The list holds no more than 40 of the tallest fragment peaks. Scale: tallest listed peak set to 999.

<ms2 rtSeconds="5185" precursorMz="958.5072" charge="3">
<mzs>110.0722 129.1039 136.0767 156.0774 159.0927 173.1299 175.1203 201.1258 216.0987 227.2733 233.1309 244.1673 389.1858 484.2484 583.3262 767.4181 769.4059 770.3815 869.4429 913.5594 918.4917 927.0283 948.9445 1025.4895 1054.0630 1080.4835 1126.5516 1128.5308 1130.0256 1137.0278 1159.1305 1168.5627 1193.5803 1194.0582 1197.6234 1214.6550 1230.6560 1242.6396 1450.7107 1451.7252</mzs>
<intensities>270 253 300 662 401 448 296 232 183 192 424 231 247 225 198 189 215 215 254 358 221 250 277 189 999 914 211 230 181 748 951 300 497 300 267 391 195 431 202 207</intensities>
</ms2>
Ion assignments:
- 175.1203: y1
- 770.3815: y7
- 869.4429: y8
- 1197.6234: y12
- 1054.0630: y21²⁺
- 1159.1305: y23²⁺
- 216.0987: b2
- 767.4181: b8
- 1193.5803: b13
- 1214.6550: y24-NH3²⁺
- 110.0722: Imm-H
- 159.0927: Imm-W
Putative peptide: SQGGVQPIPSQGGKLEIAGTVVGHWAGSR - 0.90
Modifications: none; Formula: C125H201N39O39; Precursor mass error: +1.9 ppm; Bonds covered: 8 of 28; Taxon: Homo sapiens; Precursor neutral mass: 2872.500 Da; Order taken from the database: S1-Q2, G3-Q6, P7-I8, P9-G13, K14-I17, A18-V21, G23-S28

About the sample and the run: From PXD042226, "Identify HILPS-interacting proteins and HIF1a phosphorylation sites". The specimen is from Homo sapiens. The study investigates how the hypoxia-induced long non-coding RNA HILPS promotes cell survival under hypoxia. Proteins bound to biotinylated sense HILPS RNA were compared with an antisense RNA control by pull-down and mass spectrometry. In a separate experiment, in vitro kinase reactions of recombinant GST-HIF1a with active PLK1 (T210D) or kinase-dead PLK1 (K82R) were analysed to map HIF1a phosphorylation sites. Recorded for this sample: material: RNA pull-down eluate; treatment: bait: biotinylated sense HILPS RNA. Proteins were proteolysed with trypsin. Spectra were recorded on Q Exactive using HCD fragmentation.